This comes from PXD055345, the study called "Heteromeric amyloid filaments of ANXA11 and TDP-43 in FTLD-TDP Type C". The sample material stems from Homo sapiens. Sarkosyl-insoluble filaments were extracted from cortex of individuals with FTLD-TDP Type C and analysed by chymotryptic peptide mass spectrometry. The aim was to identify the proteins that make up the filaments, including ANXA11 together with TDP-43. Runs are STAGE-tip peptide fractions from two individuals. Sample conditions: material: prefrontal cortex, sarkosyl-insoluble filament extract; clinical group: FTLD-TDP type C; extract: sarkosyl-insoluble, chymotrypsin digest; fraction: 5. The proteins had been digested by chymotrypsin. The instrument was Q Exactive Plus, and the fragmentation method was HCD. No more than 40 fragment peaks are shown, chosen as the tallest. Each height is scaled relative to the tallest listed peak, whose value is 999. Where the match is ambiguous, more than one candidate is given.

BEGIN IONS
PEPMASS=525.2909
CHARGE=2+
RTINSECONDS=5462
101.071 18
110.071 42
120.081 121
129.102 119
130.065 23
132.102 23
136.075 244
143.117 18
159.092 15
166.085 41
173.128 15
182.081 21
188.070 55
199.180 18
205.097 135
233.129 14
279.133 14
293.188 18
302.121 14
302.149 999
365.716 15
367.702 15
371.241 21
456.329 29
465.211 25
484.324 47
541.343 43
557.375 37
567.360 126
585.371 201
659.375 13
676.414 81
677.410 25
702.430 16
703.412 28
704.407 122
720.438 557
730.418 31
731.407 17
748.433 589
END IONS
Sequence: RTIITYPW
ID confidence: 99%
Molecular formula: C51H76N12O12
Monoisotopic mass: 1048.5706 Da
Backbone bonds with an ion: 5 of 7
Precursor neutral mass: 1048.567 Da
Residues whose order the peaks leave open: R1-I3
Fragment annotation:
- 136.075: imm. Y
- 159.092: imm. W
- 205.097: y1
- 293.188: b5++
- 302.149: y2
- 365.716: b6-H2O++
- 371.241: b3
- 456.329: a4
- 465.211: y3
- 484.324: b4
- 557.375: a5
- 567.360: b5-H2O
- 585.371: b5
- 720.438: a6
- 730.418: b6-H2O
- 731.407: b6-NH3
- 748.433: b6